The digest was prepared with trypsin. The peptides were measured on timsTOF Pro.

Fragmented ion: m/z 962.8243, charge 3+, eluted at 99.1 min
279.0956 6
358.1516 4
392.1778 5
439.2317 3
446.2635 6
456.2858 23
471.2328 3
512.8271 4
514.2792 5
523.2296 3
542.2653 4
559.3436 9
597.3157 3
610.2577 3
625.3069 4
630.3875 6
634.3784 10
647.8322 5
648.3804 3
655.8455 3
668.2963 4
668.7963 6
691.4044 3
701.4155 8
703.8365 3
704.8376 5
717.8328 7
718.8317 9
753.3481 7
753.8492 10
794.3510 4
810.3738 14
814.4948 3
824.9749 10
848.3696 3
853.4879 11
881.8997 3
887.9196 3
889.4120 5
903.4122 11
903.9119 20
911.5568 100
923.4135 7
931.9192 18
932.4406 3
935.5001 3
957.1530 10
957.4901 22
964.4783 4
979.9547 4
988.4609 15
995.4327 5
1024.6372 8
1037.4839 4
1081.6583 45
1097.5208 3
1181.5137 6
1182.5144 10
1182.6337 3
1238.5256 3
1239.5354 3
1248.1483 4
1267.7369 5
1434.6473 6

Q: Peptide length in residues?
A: A total of 26 residues.

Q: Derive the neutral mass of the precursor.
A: 2885.451 Da, where the mass equals 3 times (m/z − 1.00728).

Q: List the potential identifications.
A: DYLMSTHFWGPVANWGLPLAALADLK
Certainty: fairly high
Also possible: DYLMSTHFWGPVANWGLPLAAIADLK - very low
The sequence fits with Ile and with Leu.

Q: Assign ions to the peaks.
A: 446.2635 is y4; 559.3436 is y5; 630.3875 is y6; 701.4155 is y7; 814.4948 is y8; 911.5568 is y9; 456.2858 is y9^2; 1024.6372 is y10; 512.8271 is y10^2; 1081.6583 is y11; 1267.7369 is y12; 634.3784 is y12^2; 691.4044 is y13^2; 824.9749 is y16^2; 853.4879 is y17^2; 1182.6337 is y22^2; 1248.1483 is y23^2; 279.0956 is b2; 392.1778 is b3; 523.2296 is b4; 610.2577 is b5; 848.3696 is b7; 995.4327 is b8; 1181.5137 is b9; 1238.5256 is b10; 668.2963 is b11^2; 1434.6473 is b12; 717.8328 is b12^2; 753.3481 is b13^2; 810.3738 is b14^2; 903.4122 is b15^2; 931.9192 is b16^2; 988.4609 is b17^2; 923.4135 is b16-NH3^2; 979.9547 is b17-NH3^2; 957.1530 is prec-NH3^3; 358.1516 is NWG internal; 471.2328 is VANW internal; 625.3069 is PVANWG internal; 668.7963 is b11^2 M+1; 753.8492 is b13^2 M+1; 903.9119 is b15^2 M+1; 957.4901 is prec-NH3^3 M+1; 1239.5354 is b10 M+1

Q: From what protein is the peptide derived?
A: Mitochondrial pyruvate carrier (BJG266_LOCUS11856, A0A814RR81, Adineta steineri), residues 19 to 44; it is shared, with other genes numbering 3.